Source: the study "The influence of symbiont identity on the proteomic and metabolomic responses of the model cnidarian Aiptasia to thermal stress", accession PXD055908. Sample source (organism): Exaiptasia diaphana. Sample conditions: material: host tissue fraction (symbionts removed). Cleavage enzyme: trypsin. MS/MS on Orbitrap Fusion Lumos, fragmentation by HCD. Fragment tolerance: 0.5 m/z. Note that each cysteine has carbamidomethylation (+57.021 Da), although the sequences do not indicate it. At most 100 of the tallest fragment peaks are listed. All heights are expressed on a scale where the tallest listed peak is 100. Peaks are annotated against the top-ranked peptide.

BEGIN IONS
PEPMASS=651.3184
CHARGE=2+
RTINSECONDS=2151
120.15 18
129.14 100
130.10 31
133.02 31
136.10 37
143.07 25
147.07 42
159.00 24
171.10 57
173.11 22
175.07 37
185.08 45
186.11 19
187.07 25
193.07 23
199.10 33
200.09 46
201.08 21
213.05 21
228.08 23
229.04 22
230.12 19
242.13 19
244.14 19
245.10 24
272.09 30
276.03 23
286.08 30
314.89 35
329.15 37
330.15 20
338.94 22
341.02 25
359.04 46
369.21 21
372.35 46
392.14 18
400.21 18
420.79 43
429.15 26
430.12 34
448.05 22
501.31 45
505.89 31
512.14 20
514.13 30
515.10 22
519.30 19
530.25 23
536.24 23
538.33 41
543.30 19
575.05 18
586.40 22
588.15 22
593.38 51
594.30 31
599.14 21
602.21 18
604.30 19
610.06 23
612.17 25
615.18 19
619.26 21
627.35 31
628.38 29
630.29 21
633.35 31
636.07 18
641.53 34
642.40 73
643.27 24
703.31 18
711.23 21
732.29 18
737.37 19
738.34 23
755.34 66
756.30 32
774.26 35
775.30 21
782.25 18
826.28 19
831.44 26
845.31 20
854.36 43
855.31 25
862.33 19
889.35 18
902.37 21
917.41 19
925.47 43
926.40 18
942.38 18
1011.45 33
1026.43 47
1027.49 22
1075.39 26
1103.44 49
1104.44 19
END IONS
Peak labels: 175.07 = y1 +R; 272.09 = y2 +P; 400.21 = y3 +Q; 514.13 = y4 +N; 627.35 = y5 +L; 755.34 = y6 +Q; 854.36 = y7 +V; 925.47 = y8 +A; 1026.43 = y9 +T; 276.03 = b2 +DC; 448.05 = b4 +TA; 902.37 = b8; 738.34 = y6-NH3; 359.04 = b3-H2O; 430.12 = b4-H2O; 642.40 = p-H2O 2+; 756.30 = y6 isotope; 855.31 = y7 isotope; 926.40 = y8 isotope; 1027.49 = y9 isotope
Proposed peptide: DCTAVQLNQPR (secure, 99%)
Mods: only the fixed ones
Calculated mass: 1300.6194 Da
Mass error: +2.2 ppm
Matched intensity: 24%
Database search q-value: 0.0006
Taxon: Exaiptasia diaphana
Residues the ladder does not order: D1-C2